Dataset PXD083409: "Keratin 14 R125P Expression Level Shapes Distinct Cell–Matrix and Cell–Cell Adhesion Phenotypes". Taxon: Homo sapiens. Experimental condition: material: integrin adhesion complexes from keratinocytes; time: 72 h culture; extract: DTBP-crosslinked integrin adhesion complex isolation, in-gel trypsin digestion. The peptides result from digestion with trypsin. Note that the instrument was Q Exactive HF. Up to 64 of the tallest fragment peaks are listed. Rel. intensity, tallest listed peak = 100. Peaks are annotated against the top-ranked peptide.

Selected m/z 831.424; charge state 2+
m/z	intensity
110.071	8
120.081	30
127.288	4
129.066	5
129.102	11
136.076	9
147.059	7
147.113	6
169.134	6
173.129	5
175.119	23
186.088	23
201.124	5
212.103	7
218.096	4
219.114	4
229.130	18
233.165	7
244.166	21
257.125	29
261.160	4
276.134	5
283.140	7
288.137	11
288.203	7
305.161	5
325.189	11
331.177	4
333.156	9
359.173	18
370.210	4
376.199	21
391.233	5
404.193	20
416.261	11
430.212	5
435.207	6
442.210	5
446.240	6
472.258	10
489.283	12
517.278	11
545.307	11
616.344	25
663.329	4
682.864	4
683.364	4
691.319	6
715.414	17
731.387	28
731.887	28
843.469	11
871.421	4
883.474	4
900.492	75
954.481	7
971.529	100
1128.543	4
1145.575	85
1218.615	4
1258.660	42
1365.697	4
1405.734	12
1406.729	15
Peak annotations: nothing assigned
Shortlist: none found
Neutral mass: 1660.833 Da